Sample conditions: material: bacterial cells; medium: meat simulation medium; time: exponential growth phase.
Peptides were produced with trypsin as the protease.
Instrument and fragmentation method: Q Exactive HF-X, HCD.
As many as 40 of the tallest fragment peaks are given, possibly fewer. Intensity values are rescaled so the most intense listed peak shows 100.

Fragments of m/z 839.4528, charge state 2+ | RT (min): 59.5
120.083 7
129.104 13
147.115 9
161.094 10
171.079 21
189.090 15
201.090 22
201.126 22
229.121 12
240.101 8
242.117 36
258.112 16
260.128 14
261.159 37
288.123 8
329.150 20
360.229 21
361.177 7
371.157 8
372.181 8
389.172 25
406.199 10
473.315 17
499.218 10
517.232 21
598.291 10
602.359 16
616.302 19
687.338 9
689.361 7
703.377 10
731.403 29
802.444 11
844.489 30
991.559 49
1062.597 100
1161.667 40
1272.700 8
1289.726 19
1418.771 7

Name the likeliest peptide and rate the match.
{"TSAEQVAFLEELVNK": "confident"}

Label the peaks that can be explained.
120.08 -> imm(F); 129.10 -> y1-H2O; 147.12 -> y1; 161.09 -> a2; 171.08 -> b2-H2O; 189.09 -> b2; 201.09 -> internal-AE; 240.10 -> internal-EQ-H2O; 242.12 -> b3-H2O; 258.11 -> internal-EQ; 260.13 -> b3; 261.16 -> y2; 288.12 -> internal-SAE; 329.15 -> internal-AEQ; 360.23 -> y3; 361.18 -> a4; 371.16 -> b4-H2O; 372.18 -> internal-LEE; 389.17 -> b4; 473.32 -> y4; 499.22 -> b5-H2O; 517.23 -> b5; 598.29 -> b6-H2O; 602.36 -> y5; 616.30 -> b6; 687.34 -> b7; 731.40 -> y6; 844.49 -> y7; 991.56 -> y8; 1062.60 -> y9; 1161.67 -> y10; 1272.70 -> y11-NH3; 1289.73 -> y11; 1418.77 -> y12

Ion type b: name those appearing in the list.
b2, b3, b4, b5, b6 and b7.

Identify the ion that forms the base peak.
mz=1062.597; ion=y9; description=the last 9 residues (AFLEELVNK), charge 1+